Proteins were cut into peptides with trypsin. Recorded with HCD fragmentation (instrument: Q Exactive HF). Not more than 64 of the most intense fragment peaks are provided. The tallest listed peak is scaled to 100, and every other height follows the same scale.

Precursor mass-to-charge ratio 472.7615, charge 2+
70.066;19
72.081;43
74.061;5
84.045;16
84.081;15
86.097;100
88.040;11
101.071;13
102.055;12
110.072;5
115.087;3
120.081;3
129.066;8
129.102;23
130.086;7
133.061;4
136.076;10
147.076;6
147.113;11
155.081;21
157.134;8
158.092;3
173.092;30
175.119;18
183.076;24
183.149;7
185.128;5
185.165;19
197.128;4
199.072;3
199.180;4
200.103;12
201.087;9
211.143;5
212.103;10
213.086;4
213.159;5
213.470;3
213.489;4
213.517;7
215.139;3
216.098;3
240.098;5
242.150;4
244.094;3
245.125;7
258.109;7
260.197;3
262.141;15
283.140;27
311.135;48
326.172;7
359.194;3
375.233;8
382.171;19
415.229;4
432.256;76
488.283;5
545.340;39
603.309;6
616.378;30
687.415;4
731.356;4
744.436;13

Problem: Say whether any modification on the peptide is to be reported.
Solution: No.

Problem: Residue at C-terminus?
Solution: Arginine (R).

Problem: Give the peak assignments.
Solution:
immonium L/I	86.10
y4	432.26
b4-H2O	311.14
y5	545.34
y6	616.38
a2	173.09
b2-H2O	183.08
b5-H2O	382.17
y1	175.12
immonium E-H2O	84.05
y8	744.44
int(AG-CO)	101.07
a1	102.06
int(AGA)	200.10
b2	201.09
int(AG)	129.07
int(AL-CO)	157.13
y3	375.23
y2-NH3	245.13
b3	258.11
b3-H2O	240.10
int(AL)	185.13
int(ALG)	242.15
y7	687.42
y4-NH3	415.23
y1-NH3	158.09

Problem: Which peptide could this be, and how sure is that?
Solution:
1. EAGAALGLSR, 99%

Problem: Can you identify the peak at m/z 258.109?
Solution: m/z 258.109, ion b3, the first 3 residues (EAG), charge 1+.

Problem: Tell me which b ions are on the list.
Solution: b2 and b3.

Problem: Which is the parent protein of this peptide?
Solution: Phosphate transport system permease protein PstA (R53137_KAKDMLNK_00404, A0ABM9MQM1), residues 165 to 174; number of other genes with the same peptide: 1.

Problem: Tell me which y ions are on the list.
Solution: y1, y3, y4, y5, y6, y7 and y8.